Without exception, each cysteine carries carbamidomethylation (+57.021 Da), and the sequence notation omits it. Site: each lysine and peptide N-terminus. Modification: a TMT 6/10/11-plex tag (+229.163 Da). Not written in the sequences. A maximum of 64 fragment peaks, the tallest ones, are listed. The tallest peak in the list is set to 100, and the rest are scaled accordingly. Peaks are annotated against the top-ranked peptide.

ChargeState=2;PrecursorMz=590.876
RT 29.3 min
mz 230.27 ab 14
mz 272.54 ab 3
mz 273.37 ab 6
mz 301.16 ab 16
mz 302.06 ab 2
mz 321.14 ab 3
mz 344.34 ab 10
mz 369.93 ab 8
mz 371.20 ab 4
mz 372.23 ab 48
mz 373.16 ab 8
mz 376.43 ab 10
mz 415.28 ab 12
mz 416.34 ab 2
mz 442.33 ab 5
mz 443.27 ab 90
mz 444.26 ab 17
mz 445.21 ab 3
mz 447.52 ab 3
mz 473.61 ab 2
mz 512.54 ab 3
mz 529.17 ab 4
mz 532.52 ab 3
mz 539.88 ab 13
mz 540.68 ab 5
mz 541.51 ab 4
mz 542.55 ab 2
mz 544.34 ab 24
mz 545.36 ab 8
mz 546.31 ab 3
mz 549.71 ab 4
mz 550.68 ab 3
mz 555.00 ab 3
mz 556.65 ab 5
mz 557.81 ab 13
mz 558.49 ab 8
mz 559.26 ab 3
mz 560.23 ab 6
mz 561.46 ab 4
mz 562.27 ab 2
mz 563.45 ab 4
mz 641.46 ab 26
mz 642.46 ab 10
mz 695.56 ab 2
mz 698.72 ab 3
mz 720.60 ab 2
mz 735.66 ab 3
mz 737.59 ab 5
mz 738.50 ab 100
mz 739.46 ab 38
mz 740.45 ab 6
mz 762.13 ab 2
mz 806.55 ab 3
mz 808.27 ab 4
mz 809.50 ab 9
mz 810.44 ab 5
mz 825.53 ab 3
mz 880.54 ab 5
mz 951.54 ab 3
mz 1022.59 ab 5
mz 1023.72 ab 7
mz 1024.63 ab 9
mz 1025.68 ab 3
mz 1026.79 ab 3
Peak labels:
y1: 376.43
y3: 544.34
y4: 641.46
y5: 738.50
y6: 809.50
y7: 880.54
b1: 301.16
b2: 372.23
b3: 443.27
a2: 344.34
a3: 415.28
b2 iso1: 373.16
b3 iso1: 444.26
y3 iso1: 545.36
y4 iso1: 642.46
y5 iso1: 739.46
y6 iso1: 810.44
Peptide call: AAAPPPAK
Match confidence: 99%
Chemical formula: C49[13C]8H95N11[15N]2O13
Share of listed intensity explained: 68%
Backbone bonds with an ion: 6 of 7
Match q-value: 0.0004
Protein's organism: Pelagomonas calceolata

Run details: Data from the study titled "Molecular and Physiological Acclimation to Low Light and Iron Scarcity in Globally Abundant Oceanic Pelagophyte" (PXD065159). Organism: Pelagomonas calceolata. Cell pellets lysed, proteins reduced, alkylated, trypsin digested, C18 desalted, TMT10plex labelled with pooled reference channels, five sets fractionated by high-pH C18 and analysed on an LTQ Orbitrap Velos. The sample: strain: CCMP1756; material: cells; medium: Aquil synthetic seawater; mixed conditions: iron replete, deplete and resupply at high and low light, day and night, plus pooled reference; fraction: 9. Enzyme used for proteolysis: trypsin. Mass spectrometer: LTQ Orbitrap Velos. Fragmentation method: CID. Fragment m/z values are accurate only to about 0.5.